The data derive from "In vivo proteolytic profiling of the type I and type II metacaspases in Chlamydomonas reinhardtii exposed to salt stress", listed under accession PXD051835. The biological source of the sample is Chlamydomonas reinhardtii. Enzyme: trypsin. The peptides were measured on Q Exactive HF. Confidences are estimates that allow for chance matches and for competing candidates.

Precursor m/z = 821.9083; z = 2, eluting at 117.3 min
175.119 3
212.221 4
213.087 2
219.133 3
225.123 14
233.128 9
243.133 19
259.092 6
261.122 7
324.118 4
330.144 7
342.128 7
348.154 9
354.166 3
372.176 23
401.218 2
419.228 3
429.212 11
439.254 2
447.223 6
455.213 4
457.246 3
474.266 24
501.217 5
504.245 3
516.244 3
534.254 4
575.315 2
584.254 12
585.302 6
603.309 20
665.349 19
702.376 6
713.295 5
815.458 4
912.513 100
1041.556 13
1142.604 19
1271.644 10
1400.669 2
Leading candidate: [Acetyl]-SLEETEPLVEPTTR, firm, 99%
Monoisotopic mass: 1641.8097 Da; Matched intensity: 72%; Backbone bonds with an ion: 10 of 13; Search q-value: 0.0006; Protein: PDZ domain-containing protein (CHLRE_03g180650v5, A0A2K3DXQ8); Protein positions: 2-15; Organism: Chlamydomonas reinhardtii; Observed mass: 1641.802 Da; Order not fixed by the main ion series: S1-L2, P11-T13
Peak labels: 175.119 is y1, 225.123 is b2-H2O, 243.133 is b2, 259.092 is internal-EE, 354.166 is b3-H2O, 372.176 is b3, 439.254 is internal-EPLV, 474.266 is y4, 501.217 is b4, 584.254 is b5-H2O, 585.302 is y5-H2O, 603.309 is y5, 702.376 is y6, 713.295 is b6-H2O, 815.458 is y7, 912.513 is y8, 1041.556 is y9, 1142.604 is y10, 1271.644 is y11